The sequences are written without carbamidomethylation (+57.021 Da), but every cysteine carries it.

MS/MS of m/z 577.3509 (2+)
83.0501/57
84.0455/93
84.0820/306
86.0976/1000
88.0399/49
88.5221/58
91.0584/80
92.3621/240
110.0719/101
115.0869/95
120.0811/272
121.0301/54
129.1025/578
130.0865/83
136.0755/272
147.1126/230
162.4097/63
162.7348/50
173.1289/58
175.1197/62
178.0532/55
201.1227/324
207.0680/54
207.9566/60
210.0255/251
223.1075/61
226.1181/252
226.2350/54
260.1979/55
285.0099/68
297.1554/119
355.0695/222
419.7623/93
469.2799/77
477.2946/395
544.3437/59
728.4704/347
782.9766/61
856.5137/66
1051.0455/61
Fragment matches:
mz,ion
147.1126,y1
260.1979,y2
544.3437,y5
728.4704,y7
856.5137,y8
477.2946,y9^2
201.1227,b2
129.1025,y1-18
130.0865,y1-17
173.1289,a2
226.1181,int(PQ)
297.1554,int(PQA)
84.0455,imm(Q-17)
84.0820,imm(K-17)
86.0976,imm(L/I)
Candidates:
1. ISPQALNAVIK	99%
Calculated monoisotopic mass: 1152.6867 Da
Error: +0.5 ppm
Organism: Salmo salar
Stretches of unproven order: I1-S2, A5-L6, N7-V9

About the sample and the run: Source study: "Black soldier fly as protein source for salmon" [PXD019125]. Source organism: Salmo salar. Skin mucus soluble protein (20 µg in PBS, pH 8 with ammonium bicarbonate) digested with trypsin overnight; nanoLC (Ultimate 3000) coupled to Q Exactive LC-MS/MS; MaxQuant label-free (MaxLFQ) quantification against salmon proteome. Digested with trypsin. Acquired on Q Exactive with HCD.